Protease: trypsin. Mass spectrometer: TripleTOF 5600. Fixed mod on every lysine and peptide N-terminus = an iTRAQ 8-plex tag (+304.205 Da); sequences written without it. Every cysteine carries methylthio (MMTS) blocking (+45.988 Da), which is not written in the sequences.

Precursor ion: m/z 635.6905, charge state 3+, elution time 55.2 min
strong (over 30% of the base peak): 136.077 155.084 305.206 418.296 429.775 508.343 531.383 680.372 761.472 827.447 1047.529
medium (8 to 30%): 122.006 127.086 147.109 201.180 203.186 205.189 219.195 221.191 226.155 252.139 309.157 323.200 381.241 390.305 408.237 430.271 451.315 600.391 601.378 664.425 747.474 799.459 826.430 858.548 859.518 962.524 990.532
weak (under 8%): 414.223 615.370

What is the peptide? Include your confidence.
ILCFYGPPGVGK - 0.99

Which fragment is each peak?
451.315 [y1 +K], 508.343 [y2 +G], 664.425 [y4 +GV], 761.472 [y5 +P], 381.241 [y5(2+)], 858.548 [y6 +P], 429.775 [y6(2+)], 418.296 [b1 +I], 531.383 [b2 +L], 680.372 [b3 +C], 827.447 [b4 +F], 1047.529 [b6 +YG], 390.305 [a1], 309.157 [int(GPPG)], 136.077 [Imm-Y]